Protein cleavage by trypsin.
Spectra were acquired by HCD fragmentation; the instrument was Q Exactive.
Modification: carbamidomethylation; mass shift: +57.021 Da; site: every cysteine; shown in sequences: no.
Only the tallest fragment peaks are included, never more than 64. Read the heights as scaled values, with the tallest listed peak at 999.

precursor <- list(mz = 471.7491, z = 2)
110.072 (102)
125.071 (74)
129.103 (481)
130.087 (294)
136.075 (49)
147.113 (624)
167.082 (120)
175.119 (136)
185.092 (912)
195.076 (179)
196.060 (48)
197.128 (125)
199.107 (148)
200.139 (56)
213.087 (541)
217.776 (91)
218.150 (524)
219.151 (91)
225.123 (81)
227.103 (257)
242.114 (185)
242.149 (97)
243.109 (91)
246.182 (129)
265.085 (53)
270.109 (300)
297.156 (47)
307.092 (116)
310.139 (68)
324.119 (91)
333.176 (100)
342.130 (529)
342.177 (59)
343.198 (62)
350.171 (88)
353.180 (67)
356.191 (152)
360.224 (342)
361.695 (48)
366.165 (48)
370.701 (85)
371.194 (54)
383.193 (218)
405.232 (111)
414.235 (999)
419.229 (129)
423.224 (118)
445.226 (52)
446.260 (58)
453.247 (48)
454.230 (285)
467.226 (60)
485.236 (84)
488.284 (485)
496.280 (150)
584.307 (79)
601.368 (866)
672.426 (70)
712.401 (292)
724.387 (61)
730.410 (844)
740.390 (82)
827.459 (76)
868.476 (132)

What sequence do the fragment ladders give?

The precursor ion at m/z 471.7491 carries charge 2+, so its neutral mass is 941.484 Da.

The y ladder begins at 19.018 (water plus a proton) and is read from the C-terminus:
y1 175.119: +156.101 = R
y? 488.284: +313.165 = a gap (residues unknown)
y? 601.368: +113.084 = L/I
y? 730.410: +129.042 = E
y? 827.459: +97.049 = P
Gap from the last y ion to MH+: 115.03 = D

The b-ion series, read from the N-terminus, with a start of 1.007 (one proton):
b2 213.087: +212.080 = possibly D + P (order not shown)
b3 342.130: +129.043 = E

These singly charged ions give only part of the sequence: DPEL[313.165 Da]R. L is written for L/I.

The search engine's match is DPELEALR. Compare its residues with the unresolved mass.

313.165: EAL, 313.164 by calculation
Its calculated mass is 941.482 Da, and the precursor gives 941.484.

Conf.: 99%
Matched peaks:
| m/z | ion |
|---|---|
| 175.119 | y1 |
| 488.284 | y4 |
| 601.368 | y5 |
| 730.410 | y6 |
| 827.459 | y7 |
| 414.235 | y7^2 |
| 213.087 | b2 |
| 342.130 | b3 |
| 712.401 | y6-H2O |
| 405.232 | y7-H2O^2 |
| 195.076 | b2-H2O |
| 324.119 | b3-H2O |
| 185.092 | a2 |
| 199.107 | int. PE-CO |
| 227.103 | int. PE |